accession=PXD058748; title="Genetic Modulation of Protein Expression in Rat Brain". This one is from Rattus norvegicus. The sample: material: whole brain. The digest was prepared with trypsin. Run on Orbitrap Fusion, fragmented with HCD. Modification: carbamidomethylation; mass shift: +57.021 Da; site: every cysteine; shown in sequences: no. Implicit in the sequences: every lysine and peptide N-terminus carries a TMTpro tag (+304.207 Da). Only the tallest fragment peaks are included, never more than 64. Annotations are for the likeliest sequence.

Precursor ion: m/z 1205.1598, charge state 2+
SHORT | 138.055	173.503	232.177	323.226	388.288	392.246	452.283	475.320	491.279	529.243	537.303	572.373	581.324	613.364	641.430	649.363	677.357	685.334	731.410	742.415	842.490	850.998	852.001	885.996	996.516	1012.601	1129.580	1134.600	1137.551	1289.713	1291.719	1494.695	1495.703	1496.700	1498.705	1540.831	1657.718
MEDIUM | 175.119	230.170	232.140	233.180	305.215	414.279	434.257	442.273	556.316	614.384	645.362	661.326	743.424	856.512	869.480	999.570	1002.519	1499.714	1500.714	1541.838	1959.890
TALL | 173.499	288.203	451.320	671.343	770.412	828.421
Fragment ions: 671.343 [b3], 451.320 [y1], 770.412 [b4], 869.480 [b5], 305.215 [intact tag], 614.384 [y2], 442.273 [b1], 743.424 [y3], 556.316 [b2], 856.512 [y4], 414.279 [a1], 1012.601 [y6], 742.415 [a4], 1540.831 [y11], 529.243 [int(PTMAQ)]
Possible sequences:
  HNDVVPTMAQGVIEYK (fair, 80%)
  HNDVVPTMAQGVLEYK (speculative, 20%)
Leucine and isoleucine cannot be told apart here.